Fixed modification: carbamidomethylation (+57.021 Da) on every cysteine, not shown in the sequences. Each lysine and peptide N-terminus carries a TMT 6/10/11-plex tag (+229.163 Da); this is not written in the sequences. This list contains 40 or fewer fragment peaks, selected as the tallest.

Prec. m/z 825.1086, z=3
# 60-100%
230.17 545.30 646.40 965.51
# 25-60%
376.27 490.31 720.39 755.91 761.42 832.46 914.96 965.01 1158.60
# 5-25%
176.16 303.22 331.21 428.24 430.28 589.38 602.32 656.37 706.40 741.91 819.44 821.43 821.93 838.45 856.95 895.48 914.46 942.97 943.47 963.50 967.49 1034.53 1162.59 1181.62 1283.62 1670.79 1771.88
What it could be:
1. TVDGPRELTLQAMADGVNK, 99%
Mods: only the fixed ones | Molecular formula: C100[13C]8H183N27[15N]2O34S | Calculated mass: 2472.3412 Da | Precursor error: -15.0 ppm | Explained intensity: 89% | Bonds covered: 14 of 18 | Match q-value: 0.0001 | Protein's organism: Mus musculus
Fragment annotation: 376.27 (y1); 490.31 (y2); 589.38 (y3); 646.40 (y4); 761.42 (y5); 832.46 (y6); 963.50 (y7); 1034.53 (y8); 1162.59 (y9); 965.01 (y16++); 331.21 (b1); 430.28 (b2); 545.30 (b3); 602.32 (b4); 428.24 (b6++); 656.37 (b10++); 720.39 (b11++); 755.91 (b12++); 821.43 (b13++); 856.95 (b14++); 914.46 (b15++); 942.97 (b16++); 838.45 (b6-NH3); 967.49 (b7-NH3); 1181.62 (b9-NH3); 303.22 (a1); 819.44 (prec-NH3+++); 230.17 (tag ion); 821.93 (b13++ 13C); 914.96 (b15++ 13C); 943.47 (b16++ 13C); 965.51 (y16++ 13C)

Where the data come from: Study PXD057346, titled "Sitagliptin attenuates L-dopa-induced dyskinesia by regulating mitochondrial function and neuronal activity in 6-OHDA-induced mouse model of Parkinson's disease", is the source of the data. Taxon: Mus musculus. Proteins were proteolysed with trypsin. Run on Orbitrap Exploris 240, fragmented with HCD.